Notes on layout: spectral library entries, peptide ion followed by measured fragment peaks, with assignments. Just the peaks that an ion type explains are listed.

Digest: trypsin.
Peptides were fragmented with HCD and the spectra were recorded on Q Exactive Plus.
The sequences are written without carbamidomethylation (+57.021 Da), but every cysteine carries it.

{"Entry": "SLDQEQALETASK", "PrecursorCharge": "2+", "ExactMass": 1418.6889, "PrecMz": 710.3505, "mzs": [101.0708, 102.0551, 129.1019, 130.0861, 147.1122, 173.1278, 201.1227, 216.0975, 234.1443, 244.0916, 258.1088, 305.1816, 373.1344, 406.2282, 535.2690, 648.3527, 701.3508, 719.3917, 830.4205, 847.4488, 958.4742, 976.4893, 1219.5714], "intensities": [9, 9, 59, 24, 41, 100, 35, 20, 17, 35, 10, 9, 8, 24, 21, 18, 10, 28, 17, 19, 9, 48, 23], "ann": ["imm. Q", "imm. E", "y1-H2O", "y1-NH3", "y1", "a2", "b2", "internal DQ-CO", "y2", "internal DQ", "internal QE", "y3", "internal DQE", "y4", "y5", "y6", "precursor-H2O++", "y7", "y8-NH3", "y8", "y9-H2O", "y9", "y11"]}
Confidence in the match: confident

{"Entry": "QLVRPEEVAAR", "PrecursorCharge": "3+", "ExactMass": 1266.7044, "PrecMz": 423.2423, "mzs": [101.0711, 102.0552, 175.1187, 317.1895, 416.2633, 417.2371, 464.2535, 480.2945, 513.7872, 545.2985, 570.3302, 771.3986, 835.4313], "intensities": [28, 37, 44, 33, 23, 100, 34, 20, 77, 15, 19, 23, 18], "ann": ["a1", "imm. E", "y1", "y3", "y4", "precursor-H2O+++", "y8++", "b4-NH3", "y9++", "y5", "y10++", "y7", "b7-NH3"]}
Confidence in the match: confident

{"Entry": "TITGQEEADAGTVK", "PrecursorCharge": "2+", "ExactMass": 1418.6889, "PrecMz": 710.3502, "mzs": [101.0714, 129.1023, 130.0867, 147.1121, 159.0768, 186.0880, 187.1439, 215.1388, 246.1814, 258.1085, 287.1344, 404.2498, 475.2873, 515.2471, 590.3140, 661.3464, 772.3773, 790.3870, 919.4321, 1030.4763, 1187.5509, 1205.5568], "intensities": [17, 22, 11, 18, 7, 5, 100, 33, 6, 7, 8, 12, 32, 9, 34, 20, 4, 15, 19, 5, 4, 22], "ann": ["imm. Q", "y1-H2O", "y1-NH3", "y1", "internal TG", "internal GQ", "a2", "b2", "y2", "internal QE", "internal TGQ", "y4", "y5", "y10-H2O++", "y6", "y7", "y8-H2O", "y8", "y9", "y10-NH3", "y12-H2O", "y12"]}
Confidence in the match: confident

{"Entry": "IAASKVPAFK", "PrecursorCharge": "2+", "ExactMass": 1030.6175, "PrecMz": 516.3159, "mzs": [72.0813, 84.0811, 86.0967, 115.0866, 120.0806, 129.1021, 130.0860, 143.0810, 147.1124, 157.1331, 159.0762, 185.1280, 216.1333, 256.1653, 294.1812, 388.7343, 424.2558, 459.7728, 462.2704, 561.3418, 689.4334, 776.4658, 847.5043, 918.5396], "intensities": [28, 28, 100, 5, 16, 46, 18, 6, 28, 34, 4, 33, 5, 5, 8, 6, 11, 20, 37, 8, 4, 12, 12, 6], "ann": ["imm. V", "imm. K-NH3", "imm. L/I", "internal AA-CO", "imm. F", "y1-H2O", "y1-NH3", "internal AA", "y1", "a2", "internal AS", "b2", "internal SK", "b3", "y2", "y7++", "y8++", "y9++", "y4", "y5", "y6", "y7", "y8", "y9"]}
Confidence in the match: confident

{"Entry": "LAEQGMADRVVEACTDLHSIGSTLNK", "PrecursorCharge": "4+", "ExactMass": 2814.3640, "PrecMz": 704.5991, "mzs": [201.0864, 201.1227, 215.1380, 244.1276, 251.1485, 261.1544, 314.1694, 478.7596, 535.3019, 619.3397, 729.3639, 732.4253, 792.0504, 819.4556, 823.3937, 834.7449, 877.7538, 901.4295, 956.5122, 1184.6194], "intensities": [33, 47, 59, 24, 28, 68, 31, 61, 55, 44, 37, 32, 84, 100, 31, 34, 26, 44, 65, 31], "ann": ["internal AE", "internal SI", "internal TL", "y2-NH3", "internal LH", "y2", "b3", "y9++", "y10++", "y6", "y20+++", "y7", "y22+++", "y8", "y15++", "y23+++", "y24+++", "y25+++", "y9", "y11"]}
Confidence in the match: confident